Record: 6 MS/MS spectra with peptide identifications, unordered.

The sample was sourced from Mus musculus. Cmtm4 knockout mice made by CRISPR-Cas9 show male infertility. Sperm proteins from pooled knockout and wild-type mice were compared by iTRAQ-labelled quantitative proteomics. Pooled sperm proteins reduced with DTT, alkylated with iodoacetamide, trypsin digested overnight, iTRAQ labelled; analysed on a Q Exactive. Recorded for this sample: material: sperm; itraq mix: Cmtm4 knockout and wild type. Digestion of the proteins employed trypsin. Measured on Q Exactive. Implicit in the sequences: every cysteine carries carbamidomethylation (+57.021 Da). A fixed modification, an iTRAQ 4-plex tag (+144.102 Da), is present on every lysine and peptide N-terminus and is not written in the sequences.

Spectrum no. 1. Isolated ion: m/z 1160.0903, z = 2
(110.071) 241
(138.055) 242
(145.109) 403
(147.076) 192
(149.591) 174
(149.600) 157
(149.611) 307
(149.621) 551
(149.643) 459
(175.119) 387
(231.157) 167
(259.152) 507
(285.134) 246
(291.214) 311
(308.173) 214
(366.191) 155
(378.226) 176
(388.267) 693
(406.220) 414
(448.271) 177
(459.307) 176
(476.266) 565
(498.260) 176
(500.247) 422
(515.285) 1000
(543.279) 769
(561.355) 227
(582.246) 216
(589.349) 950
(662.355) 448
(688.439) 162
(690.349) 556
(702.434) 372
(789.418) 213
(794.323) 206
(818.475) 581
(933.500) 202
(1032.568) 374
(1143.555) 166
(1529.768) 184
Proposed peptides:
1) NFHFVHSSADVDSVVSGTLR isolated at M+1 (90%)
Calculated monoisotopic mass: 2317.1573 Da; Matched intensity: 49%; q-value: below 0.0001; Organism: Mus musculus
Interpreted peaks:
110.071	immonium H
145.109	whole tag
175.119	y1
231.157	a1
259.152	b1
285.134	FH internal
378.226	a2
406.220	b2
515.285	a3
543.279	b3
662.355	a4
690.349	b4
789.418	b5
818.475	y8
933.500	y9
1032.568	y10
1529.768	y15

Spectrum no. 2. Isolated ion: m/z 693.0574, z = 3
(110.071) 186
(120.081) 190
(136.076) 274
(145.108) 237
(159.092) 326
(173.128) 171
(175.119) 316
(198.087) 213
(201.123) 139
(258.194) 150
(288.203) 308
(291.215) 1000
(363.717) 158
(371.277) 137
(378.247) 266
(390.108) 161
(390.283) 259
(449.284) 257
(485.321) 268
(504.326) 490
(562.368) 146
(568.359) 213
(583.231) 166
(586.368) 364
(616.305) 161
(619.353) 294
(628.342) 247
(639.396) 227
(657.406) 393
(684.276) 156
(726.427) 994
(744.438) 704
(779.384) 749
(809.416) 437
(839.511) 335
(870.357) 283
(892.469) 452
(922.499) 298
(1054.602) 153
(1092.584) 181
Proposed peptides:
1) IINTASIQSLICN[+0.9840]NVK (98%)
Calculated monoisotopic mass: 2076.1493 Da; Matched intensity: 65%; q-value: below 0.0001; Organism: Mus musculus
Interpreted peaks:
145.108	whole tag
173.128	SI-CO internal
201.123	SI internal
258.194	b1
291.215	y1
371.277	b2
390.108	CN[+0.9840]N internal
390.283	y2
485.321	b3
504.326	y3
568.359	b4-H2O
586.368	b4
619.353	y4
639.396	b5-H2O
657.406	b5
726.427	b6-H2O
744.438	b6
779.384	y5
839.511	b7-H2O
892.469	y6
1054.602	b9-H2O
1092.584	y8

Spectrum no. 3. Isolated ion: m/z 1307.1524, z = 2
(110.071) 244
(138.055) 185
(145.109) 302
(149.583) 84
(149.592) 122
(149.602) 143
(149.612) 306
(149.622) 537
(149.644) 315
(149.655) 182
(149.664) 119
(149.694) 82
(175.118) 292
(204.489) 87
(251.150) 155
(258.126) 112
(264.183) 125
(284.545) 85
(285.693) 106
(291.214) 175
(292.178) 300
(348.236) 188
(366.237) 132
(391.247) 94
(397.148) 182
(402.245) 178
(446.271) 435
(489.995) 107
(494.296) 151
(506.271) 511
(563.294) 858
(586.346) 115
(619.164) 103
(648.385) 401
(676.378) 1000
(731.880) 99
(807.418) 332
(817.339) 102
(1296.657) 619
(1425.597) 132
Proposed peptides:
1) FVDGLMIHSGDPVNYYVDTAVR isolated at M+1 (90%)
Calculated monoisotopic mass: 2611.2863 Da; Matched intensity: 60%; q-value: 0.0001; Organism: Mus musculus
Interpreted peaks:
110.071	immonium H
145.109	whole tag
175.118	y1
251.150	IH internal
264.183	a1
292.178	b1
391.247	b2
397.148	HSGD internal
446.271	y4
506.271	b3
563.294	b4
648.385	a5
676.378	b5
807.418	b6
1296.657	y11

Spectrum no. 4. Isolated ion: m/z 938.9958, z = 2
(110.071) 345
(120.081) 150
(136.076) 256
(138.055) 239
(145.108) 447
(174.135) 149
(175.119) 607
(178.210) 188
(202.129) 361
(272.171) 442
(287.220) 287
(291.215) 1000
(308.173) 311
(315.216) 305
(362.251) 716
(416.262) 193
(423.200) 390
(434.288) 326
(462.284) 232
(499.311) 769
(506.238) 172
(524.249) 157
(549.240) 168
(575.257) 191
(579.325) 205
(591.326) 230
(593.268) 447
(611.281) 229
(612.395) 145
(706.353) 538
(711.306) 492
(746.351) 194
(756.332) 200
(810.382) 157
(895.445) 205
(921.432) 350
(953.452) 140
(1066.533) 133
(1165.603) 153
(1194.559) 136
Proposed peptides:
1) GLFEDTNLCAIHAK (99%)
Calculated monoisotopic mass: 1875.9757 Da; Matched intensity: 50%; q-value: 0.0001; Termini: one end was not made by the enzyme
Interpreted peaks:
110.071	immonium H
120.081	immonium F
145.108	whole tag
174.135	a1
202.129	b1
287.220	a2
291.215	y1
315.216	b2
362.251	y2
434.288	a3
462.284	b3
499.311	y3
591.326	b4
612.395	y4
706.353	b5
1194.559	b9

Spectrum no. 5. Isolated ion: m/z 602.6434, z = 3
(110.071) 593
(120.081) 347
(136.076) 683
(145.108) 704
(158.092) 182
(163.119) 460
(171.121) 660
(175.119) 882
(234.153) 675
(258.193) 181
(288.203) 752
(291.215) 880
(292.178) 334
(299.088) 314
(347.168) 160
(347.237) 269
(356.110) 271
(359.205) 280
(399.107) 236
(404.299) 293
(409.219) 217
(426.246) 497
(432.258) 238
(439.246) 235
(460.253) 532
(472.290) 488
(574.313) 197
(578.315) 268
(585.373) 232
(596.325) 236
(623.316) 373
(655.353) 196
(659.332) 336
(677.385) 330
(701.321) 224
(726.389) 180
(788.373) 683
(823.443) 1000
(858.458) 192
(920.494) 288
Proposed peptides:
1) FFYGEPPPATQPPGR isolated at M+1 (99%)
Calculated monoisotopic mass: 1803.9066 Da; Matched intensity: 43%; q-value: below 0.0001; Organism: Mus musculus
Interpreted peaks:
120.081	immonium F
136.076	immonium Y
145.108	whole tag
158.092	y1-NH3
175.119	y1
292.178	b1
409.219	y4-NH3
426.246	y4
439.246	b2
574.313	a3
655.353	y6
659.332	b4
726.389	y7
788.373	b5
823.443	y8
920.494	y9

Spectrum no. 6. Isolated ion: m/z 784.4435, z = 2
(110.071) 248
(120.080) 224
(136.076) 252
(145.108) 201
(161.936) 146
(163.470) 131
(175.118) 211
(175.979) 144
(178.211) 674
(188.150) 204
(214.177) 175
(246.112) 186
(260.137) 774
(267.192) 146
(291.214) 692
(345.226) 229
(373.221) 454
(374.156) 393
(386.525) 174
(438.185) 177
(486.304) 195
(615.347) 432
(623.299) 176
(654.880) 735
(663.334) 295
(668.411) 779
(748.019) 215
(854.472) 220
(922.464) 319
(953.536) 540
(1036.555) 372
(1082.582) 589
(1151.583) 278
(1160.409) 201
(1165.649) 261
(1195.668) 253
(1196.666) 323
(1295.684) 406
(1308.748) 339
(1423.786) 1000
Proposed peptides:
1) DLLEVADILEK with a sodium ion in place of a proton (+21.982 Da) (unlocalised) (90%)
Organism: Mus musculus
Interpreted peaks:
145.108	whole tag
260.137	b1
291.214	y1
345.226	a2
373.221	b2
486.304	b3
615.347	b4
654.880	y10 2+
668.411	y4
854.472	y6
953.536	y7
1082.582	y8
1195.668	y9
1196.666	y9 iso1
1308.748	y10